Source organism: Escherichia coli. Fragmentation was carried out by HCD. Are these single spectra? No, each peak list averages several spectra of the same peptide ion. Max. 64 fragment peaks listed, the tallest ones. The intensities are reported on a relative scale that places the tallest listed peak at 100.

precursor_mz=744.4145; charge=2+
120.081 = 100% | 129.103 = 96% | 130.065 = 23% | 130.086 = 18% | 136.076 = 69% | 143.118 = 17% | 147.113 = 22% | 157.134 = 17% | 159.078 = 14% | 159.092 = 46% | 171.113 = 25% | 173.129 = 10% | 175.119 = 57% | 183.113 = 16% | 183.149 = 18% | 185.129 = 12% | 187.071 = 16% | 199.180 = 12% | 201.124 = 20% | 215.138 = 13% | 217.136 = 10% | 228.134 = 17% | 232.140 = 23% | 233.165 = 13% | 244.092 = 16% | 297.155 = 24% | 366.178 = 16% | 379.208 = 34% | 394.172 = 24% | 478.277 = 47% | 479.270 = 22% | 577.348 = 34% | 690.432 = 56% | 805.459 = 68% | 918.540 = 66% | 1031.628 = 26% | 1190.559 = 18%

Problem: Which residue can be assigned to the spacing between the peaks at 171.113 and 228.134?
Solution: Gap of 57.021 observed, consistent with residue mass 57.021 for glycine (G).

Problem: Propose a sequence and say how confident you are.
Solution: LGGNS[+27.9949]LLDLVVFGR (90%) / [+27.9949]-LGGNSLLDLVVFGR (5%)

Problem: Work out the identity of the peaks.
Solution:
- 120.081: imm(F)
- 805.459: y7
- 918.540: y8
- 175.119: y1
- 690.432: y6
- 478.277: y4
- 577.348: y5
- 379.208: y3
- 1031.628: y9
- 171.113: b2
- 232.140: y2
- 228.134: b3
- 143.118: a2

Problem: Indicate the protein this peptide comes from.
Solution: Succinate dehydrogenase flavoprotein subunit (sdhA, P0AC41), residues 400 to 413.

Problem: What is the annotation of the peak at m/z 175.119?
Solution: Peak at m/z 175.119, assigned y1: the last residue (R), charge 1+.

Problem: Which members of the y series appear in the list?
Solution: y1, y2, y3, y4, y5, y6, y7, y8 and y9.